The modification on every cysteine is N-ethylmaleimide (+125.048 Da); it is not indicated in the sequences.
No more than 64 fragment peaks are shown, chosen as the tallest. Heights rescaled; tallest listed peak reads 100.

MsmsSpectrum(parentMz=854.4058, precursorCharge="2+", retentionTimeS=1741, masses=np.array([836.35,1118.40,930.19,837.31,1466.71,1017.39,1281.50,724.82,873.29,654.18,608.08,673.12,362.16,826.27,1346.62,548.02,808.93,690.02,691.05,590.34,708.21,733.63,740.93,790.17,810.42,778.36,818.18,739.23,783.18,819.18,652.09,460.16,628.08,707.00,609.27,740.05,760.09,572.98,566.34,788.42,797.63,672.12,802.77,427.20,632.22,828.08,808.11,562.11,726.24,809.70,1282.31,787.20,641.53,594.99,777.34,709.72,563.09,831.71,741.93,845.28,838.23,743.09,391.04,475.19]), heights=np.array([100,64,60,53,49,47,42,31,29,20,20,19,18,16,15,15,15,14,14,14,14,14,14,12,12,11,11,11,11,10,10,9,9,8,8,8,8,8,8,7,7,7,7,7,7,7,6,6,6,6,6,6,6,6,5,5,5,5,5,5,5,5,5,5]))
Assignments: {"362.16": "y3", "427.20": "b4", "548.02": "y5", "562.11": "a5", "590.34": "b5", "673.12": "b6-18", "724.82": "y13-18^2", "733.63": "y13^2", "778.36": "b7", "818.18": "b8-17", "845.28": "prec-18^2", "873.29": "y7", "930.19": "y8", "1017.39": "y9", "1118.40": "y10", "1281.50": "y11", "1282.31": "y11 iso1", "1346.62": "b12", "1466.71": "y13"}
Proposed sequence: LQGQYTSGPCSVSQK
Estimated confidence: confident, 99%
Close rivals: -
Monoisotopic mass: 1706.7934 Da
Error: +2.1 ppm
Matched intensity: 47%
Backbone bonds with an ion: 8 of 14
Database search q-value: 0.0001
Residues whose order the peaks leave open: L1-Q2, G3-Q4, P9-C10, S11-V12, S13-K15

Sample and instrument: Proteins were digested with trypsin. Instrument: Orbitrap Fusion Lumos; fragmentation: CID. Fragments were measured at unit resolution, so match them within 0.5 m/z.